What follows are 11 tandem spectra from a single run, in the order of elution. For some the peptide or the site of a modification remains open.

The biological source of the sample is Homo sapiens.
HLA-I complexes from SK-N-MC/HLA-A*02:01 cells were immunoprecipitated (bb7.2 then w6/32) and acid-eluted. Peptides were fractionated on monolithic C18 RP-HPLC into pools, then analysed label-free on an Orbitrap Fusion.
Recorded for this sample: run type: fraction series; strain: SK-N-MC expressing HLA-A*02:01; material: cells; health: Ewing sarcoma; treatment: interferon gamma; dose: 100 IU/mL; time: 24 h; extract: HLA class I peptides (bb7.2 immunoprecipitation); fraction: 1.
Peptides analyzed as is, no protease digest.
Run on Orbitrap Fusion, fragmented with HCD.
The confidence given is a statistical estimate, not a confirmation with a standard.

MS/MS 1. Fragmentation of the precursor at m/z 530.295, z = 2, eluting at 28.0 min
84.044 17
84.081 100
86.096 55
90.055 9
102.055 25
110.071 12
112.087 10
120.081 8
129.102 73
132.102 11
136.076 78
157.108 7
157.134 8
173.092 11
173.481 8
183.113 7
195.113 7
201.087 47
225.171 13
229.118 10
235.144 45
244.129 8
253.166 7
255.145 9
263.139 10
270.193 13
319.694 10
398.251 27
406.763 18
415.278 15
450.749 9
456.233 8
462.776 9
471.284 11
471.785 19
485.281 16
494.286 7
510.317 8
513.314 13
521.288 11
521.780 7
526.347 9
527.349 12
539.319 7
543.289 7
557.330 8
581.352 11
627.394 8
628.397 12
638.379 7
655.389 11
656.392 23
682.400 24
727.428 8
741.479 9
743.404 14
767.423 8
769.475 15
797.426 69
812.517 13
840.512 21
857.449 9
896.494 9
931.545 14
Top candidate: RLKDTENAI
Est. probability: 85%
Lower-ranked matches: nothing close
Measured neutral mass: 1058.575 Da; Order not shown by the fragments: R1-L2, K3-D4, T5-E6
Peaks accounted for: 84.044 [imm E-H2O] | 84.081 [imm K-NH3] | 86.096 [imm L/I] | 102.055 [imm E] | 112.087 [imm R-NH3] | 132.102 [y1] | 253.166 [b2-NH3] | 270.193 [b2] | 456.233 [b8-NH3++] | 513.314 [b4] | 521.288 [precursor-H2O++] | 521.780 [precursor-NH3++] | 743.404 [b6] | 857.449 [b7]
Further peaks fit a co-eluting peptide: YVDTAVRHV, 2+, precursor 530.29. Ions: 255.145 [y2] | 263.139 [b2] | 510.317 [y4] | 581.352 [y5] | 682.400 [y6] | 797.426 [y7] | 896.494 [y8]

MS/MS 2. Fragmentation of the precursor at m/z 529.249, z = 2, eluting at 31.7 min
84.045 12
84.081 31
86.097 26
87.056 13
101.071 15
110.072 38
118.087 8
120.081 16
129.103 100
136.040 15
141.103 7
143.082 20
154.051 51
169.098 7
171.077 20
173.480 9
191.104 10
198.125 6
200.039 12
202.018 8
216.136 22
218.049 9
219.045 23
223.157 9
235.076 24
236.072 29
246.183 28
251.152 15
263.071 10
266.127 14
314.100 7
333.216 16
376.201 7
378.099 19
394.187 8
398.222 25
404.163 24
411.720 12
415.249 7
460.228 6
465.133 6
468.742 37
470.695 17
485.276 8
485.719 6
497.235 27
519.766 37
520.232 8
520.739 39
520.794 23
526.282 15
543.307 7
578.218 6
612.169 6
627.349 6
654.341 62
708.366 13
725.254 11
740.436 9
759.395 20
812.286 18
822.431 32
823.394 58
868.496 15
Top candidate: FLHQQPANC
Est. probability: 99%
Lower-ranked matches: nothing close
Measured neutral mass: 1056.483 Da; Order not shown by the fragments: F1-H3
Peaks accounted for: 84.045 [imm Q-NH3] | 86.097 [imm L/I] | 87.056 [imm N] | 101.071 [imm Q] | 110.072 [imm H] | 120.081 [imm F] | 219.045 [y2-NH3] | 236.072 [y2] | 376.201 [b6++] | 394.187 [internal-HQQ] | 398.222 [b3] | 404.163 [y4] | 411.720 [b7++] | 460.228 [b8-NH3++] | 468.742 [b8++] | 520.739 [precursor-NH3++] | 526.282 [b4] | 654.341 [b5] | 822.431 [b7]

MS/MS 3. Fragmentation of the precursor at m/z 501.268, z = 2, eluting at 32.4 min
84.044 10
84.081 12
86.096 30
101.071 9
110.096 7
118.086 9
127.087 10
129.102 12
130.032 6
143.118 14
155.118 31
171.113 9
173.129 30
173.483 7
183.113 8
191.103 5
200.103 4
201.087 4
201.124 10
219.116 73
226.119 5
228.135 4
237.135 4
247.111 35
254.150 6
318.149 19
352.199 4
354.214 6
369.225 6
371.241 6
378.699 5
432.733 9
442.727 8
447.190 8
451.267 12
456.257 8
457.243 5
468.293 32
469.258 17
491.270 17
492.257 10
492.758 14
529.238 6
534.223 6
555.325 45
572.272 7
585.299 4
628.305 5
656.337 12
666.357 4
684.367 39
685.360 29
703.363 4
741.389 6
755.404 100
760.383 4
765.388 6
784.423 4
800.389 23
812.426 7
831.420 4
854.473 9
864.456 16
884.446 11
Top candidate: GLAGPDGTKSV
Est. probability: 80%
Lower-ranked matches: nothing close
Measured neutral mass: 1000.521 Da
Peaks accounted for: 84.081 [imm K-NH3] | 86.096 [imm L/I] | 118.086 [y1] | 143.118 [a2] | 171.113 [b2] | 442.727 [b10++] | 492.257 [precursor-H2O++] | 492.758 [precursor-NH3++] | 703.363 [y7] | 760.383 [y8] | 831.420 [y9] | 884.446 [b10]

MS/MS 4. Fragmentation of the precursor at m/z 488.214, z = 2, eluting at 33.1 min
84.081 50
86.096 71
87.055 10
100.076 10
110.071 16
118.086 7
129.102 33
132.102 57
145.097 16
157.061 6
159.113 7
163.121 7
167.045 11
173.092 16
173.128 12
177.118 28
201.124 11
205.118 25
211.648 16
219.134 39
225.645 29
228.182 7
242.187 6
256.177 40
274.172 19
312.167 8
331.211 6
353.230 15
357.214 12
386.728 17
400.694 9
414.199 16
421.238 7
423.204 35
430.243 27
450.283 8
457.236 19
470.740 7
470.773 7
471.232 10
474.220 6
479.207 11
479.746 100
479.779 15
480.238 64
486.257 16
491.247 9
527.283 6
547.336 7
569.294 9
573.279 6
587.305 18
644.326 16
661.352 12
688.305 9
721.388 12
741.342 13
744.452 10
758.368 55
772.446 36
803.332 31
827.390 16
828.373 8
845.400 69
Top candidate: ATDDFNHGV
Est. probability: 90%
Lower-ranked matches: nothing close
Measured neutral mass: 974.413 Da; Order not shown by the fragments: A1-T2, F5-N6, H7-G8
Peaks accounted for: 87.055 [imm N] | 100.076 [y1-H2O] | 110.071 [imm H] | 118.086 [y1] | 145.097 [a2] | 173.092 [b2] | 312.167 [y3] | 479.207 [precursor-H2O++] | 573.279 [y5] | 688.305 [y6] | 803.332 [y7]
Further peaks fit a co-eluting peptide: KLDETGNSL, 2+, precursor 488.75. Ions: 132.102 [y1] | 219.134 [y2] | 242.187 [b2] | 357.214 [b3] | 486.257 [b4] | 491.247 [y5] | 587.305 [b5] | 644.326 [b6] | 758.368 [b7] | 845.400 [b8]

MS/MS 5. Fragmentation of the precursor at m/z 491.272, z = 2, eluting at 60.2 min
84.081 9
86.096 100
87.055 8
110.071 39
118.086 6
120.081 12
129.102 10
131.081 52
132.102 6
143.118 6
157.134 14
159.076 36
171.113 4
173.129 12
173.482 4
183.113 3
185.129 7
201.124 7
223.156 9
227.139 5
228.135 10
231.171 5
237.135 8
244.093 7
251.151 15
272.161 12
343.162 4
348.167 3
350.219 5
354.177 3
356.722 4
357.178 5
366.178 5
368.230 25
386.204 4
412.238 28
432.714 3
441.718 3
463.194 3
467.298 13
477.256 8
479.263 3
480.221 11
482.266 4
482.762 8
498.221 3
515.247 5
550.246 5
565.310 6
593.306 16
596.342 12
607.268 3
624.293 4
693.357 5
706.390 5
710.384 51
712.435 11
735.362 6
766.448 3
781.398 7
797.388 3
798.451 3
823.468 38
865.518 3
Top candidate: SALNEVHLV
Est. probability: 99%
Lower-ranked matches: nothing close
Measured neutral mass: 980.529 Da; Order not shown by the fragments: S1-A2
Peaks accounted for: 86.096 [imm L/I] | 87.055 [imm N] | 110.071 [imm H] | 118.086 [y1] | 131.081 [a2] | 157.134 [internal-AL-CO] | 159.076 [b2] | 185.129 [internal-AL] | 223.156 [internal-HL-CO] | 228.135 [internal-LN] | 231.171 [y2] | 237.135 [internal-VH] | 244.093 [internal-NE] | 251.151 [internal-HL] | 272.161 [b3] | 343.162 [internal-NEV] | 348.167 [internal-EVH-H2O] | 350.219 [y3-H2O] | 357.178 [internal-LNE] | 366.178 [internal-EVH] | 368.230 [y3] | 386.204 [b4] | 412.238 [y7++] | 467.298 [y4] | 479.263 [internal-EVHL] | 480.221 [internal-NEVH] | 482.266 [precursor-H2O++] | 482.762 [precursor-NH3++] | 498.221 [b5-NH3] | 515.247 [b5] | 596.342 [y5] | 693.357 [y6-NH3] | 710.384 [y6] | 823.468 [y7]

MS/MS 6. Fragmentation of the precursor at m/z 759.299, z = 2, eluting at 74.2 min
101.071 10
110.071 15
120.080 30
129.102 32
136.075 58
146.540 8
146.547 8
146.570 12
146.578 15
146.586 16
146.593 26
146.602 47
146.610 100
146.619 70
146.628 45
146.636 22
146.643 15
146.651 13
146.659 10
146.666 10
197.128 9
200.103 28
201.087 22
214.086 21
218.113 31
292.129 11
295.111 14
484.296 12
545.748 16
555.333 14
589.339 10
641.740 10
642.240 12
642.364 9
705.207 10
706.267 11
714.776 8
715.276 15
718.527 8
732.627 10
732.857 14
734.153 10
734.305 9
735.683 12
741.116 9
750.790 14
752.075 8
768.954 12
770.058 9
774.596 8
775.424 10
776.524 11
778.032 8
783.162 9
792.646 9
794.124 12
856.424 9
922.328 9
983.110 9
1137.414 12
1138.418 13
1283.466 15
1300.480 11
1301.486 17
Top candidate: FM[Oxidation]YDSFDNTYQA
Est. probability: 90%
Lower-ranked matches: nothing close
Measured neutral mass: 1516.583 Da; Order not shown by the fragments: F1-M2, Y3-D7, N8-T9, Q11-A12
Peaks accounted for: 101.071 [imm Q] | 120.080 [imm F] | 136.075 [imm Y] | 200.103 [y2-H2O] | 201.087 [y2-NH3] | 218.113 [y2] | 295.111 [b2] | 750.790 [precursor-NH3++] | 922.328 [b7] | 1137.414 [b9] | 1138.418 [b9 iso1] | 1300.480 [b10] | 1301.486 [b10 iso1]

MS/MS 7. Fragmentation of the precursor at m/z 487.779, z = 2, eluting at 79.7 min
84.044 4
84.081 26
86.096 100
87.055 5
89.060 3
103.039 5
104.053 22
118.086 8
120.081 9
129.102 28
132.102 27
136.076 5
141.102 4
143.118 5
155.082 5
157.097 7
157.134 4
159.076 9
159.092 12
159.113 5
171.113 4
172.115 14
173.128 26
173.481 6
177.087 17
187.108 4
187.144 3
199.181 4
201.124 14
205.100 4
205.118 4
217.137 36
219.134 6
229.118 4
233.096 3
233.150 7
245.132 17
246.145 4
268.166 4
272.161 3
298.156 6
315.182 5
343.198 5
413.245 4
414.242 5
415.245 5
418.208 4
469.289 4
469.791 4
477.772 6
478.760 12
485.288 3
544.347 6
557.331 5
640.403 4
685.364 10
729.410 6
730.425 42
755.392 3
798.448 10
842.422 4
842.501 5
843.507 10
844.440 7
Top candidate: MLWKGINL
Est. probability: 98%
Lower-ranked matches: nothing close
Measured neutral mass: 973.543 Da; Order not shown by the fragments: K4-I6
Peaks accounted for: 84.081 [imm K-NH3] | 86.096 [imm L/I] | 87.055 [imm N] | 104.053 [imm M] | 132.102 [y1] | 143.118 [internal-GI-CO] | 159.092 [imm W] | 171.113 [internal-GI] | 217.137 [a2] | 229.118 [y2-NH3] | 245.132 [b2] | 246.145 [y2] | 315.182 [internal-WK] | 485.288 [internal-LWKG] | 544.347 [y5] | 729.410 [b6] | 730.425 [y6] | 843.507 [y7]

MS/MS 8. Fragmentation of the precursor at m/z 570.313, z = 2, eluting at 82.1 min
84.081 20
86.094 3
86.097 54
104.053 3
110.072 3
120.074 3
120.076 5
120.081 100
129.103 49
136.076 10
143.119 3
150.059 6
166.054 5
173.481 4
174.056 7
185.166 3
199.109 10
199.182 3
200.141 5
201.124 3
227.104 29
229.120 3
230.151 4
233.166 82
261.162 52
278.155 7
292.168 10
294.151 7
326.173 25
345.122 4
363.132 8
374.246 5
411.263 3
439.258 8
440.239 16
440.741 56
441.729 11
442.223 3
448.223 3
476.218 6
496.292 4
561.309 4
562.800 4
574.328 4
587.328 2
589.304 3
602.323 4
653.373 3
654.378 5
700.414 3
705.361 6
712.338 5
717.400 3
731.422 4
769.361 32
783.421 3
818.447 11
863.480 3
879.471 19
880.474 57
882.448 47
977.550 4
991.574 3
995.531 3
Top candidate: FLPEVIYKM
Est. probability: 90%
Lower-ranked matches: nothing close
Measured neutral mass: 1138.611 Da; Order not shown by the fragments: F1-L2, P3-E4, V5-Y7
Peaks accounted for: 84.081 [imm K-NH3] | 86.097 [imm L/I] | 104.053 [imm M] | 120.081 [imm F] | 136.076 [imm Y] | 150.059 [y1] | 199.109 [internal-PE-CO] | 201.124 [internal-EV-CO] | 227.104 [internal-PE] | 229.120 [internal-EV] | 233.166 [a2] | 261.162 [b2] | 278.155 [y2] | 292.168 [internal-YK] | 326.173 [internal-PEV] | 439.258 [internal-LPEV] | 440.239 [y7++] | 561.309 [precursor-H2O++] | 602.323 [internal-PEVIY] | 653.373 [y5] | 879.471 [y7]

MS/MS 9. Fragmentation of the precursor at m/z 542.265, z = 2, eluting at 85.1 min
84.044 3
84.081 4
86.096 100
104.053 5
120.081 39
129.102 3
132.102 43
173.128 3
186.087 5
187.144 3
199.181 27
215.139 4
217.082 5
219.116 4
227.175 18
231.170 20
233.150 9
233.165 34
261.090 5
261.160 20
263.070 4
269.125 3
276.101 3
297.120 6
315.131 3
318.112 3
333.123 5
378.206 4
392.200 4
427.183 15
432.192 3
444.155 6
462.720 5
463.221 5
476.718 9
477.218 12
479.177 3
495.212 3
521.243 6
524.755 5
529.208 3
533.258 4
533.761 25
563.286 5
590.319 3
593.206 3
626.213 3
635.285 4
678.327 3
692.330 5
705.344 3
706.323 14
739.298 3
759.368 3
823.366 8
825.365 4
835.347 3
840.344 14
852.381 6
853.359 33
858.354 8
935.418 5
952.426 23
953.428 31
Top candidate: FIMEGGAM[Oxidation]VL
Est. probability: 99%
Lower-ranked matches: nothing close
Measured neutral mass: 1082.515 Da; Order not shown by the fragments: F1-I2
Peaks accounted for: 84.044 [imm E-H2O] | 86.096 [imm L/I] | 104.053 [imm M] | 120.081 [imm F] | 132.102 [y1] | 186.087 [internal-GGA] | 231.170 [y2] | 233.165 [a2] | 261.090 [internal-ME] | 261.160 [b2] | 276.101 [internal-GAM[Oxidation]] | 315.131 [internal-EGGA] | 318.112 [internal-MEG] | 333.123 [internal-GGAM[Oxidation]] | 378.206 [y3] | 392.200 [b3] | 521.243 [b4] | 533.258 [precursor-H2O++] | 563.286 [y6] | 635.285 [b6] | 678.327 [a7] | 692.330 [y7] | 706.323 [b7] | 759.368 [y8-CH4SO] | 823.366 [y8] | 825.365 [a8] | 835.347 [b8-H2O] | 853.359 [b8] | 952.426 [b9]
Further peaks fit a co-eluting peptide: IITDFDM[Oxidation]TL, 2+, precursor 542.77. Ions: 227.175 [b2] | 233.150 [y2] | 495.212 [y4] | 590.319 [b5] | 705.344 [b6] | 852.381 [b7] | 858.354 [y7] | 953.428 [b8]

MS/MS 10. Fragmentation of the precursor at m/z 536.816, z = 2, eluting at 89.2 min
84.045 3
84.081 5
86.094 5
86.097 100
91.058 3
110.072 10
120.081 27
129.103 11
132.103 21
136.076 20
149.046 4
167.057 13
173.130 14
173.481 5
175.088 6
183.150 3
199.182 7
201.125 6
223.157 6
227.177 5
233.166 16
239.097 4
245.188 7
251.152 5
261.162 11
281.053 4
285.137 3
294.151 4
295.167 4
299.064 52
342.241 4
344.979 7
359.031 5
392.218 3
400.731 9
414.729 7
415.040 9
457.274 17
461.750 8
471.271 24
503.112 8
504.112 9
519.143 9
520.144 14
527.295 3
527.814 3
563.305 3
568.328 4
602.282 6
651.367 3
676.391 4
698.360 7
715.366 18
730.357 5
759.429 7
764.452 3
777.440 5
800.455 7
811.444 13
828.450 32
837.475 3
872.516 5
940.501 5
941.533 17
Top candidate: LLFHGM[Oxidation]LLL
Est. probability: 99%
Lower-ranked matches: nothing close
Measured neutral mass: 1071.617 Da; Order not shown by the fragments: F3-G5
Peaks accounted for: 86.097 [imm L/I] | 110.072 [imm H] | 120.081 [imm F] | 132.103 [y1] | 199.182 [a2] | 227.177 [b2] | 233.166 [internal-LF-CO] | 245.188 [y2] | 261.162 [internal-LF] | 285.137 [internal-FH] | 414.729 [b7++] | 471.271 [b8++] | 527.814 [precursor-H2O++] | 568.328 [b5] | 651.367 [b6-CH4SO] | 715.366 [b6] | 764.452 [b7-CH4SO] | 800.455 [a7] | 828.450 [b7] | 941.533 [b8]

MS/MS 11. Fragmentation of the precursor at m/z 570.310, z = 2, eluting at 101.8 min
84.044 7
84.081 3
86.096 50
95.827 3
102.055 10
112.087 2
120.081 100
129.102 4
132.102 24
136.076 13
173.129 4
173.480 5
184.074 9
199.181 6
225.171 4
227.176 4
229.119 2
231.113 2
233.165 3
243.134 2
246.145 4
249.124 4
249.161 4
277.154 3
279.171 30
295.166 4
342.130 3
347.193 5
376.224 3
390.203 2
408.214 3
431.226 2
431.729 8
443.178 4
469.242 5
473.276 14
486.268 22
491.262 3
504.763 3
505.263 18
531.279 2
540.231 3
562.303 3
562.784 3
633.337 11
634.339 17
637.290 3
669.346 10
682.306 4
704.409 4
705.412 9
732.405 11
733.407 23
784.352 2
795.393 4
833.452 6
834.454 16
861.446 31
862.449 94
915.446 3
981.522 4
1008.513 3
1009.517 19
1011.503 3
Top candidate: RLTDFVEFL
Est. probability: 98%
Lower-ranked matches: nothing close
Measured neutral mass: 1138.605 Da; Order not shown by the fragments: R1-D4
Peaks accounted for: 84.044 [imm E-H2O] | 86.096 [imm L/I] | 102.055 [imm E] | 112.087 [imm R-NH3] | 120.081 [imm F] | 132.102 [y1] | 229.119 [internal-VE] | 279.171 [y2] | 390.203 [y3-H2O] | 408.214 [y3] | 431.226 [b7++] | 469.242 [b4-NH3] | 486.268 [b4] | 504.763 [b8++] | 633.337 [b5] | 704.409 [a6] | 732.405 [b6] | 833.452 [a7] | 861.446 [b7] | 1008.513 [b8]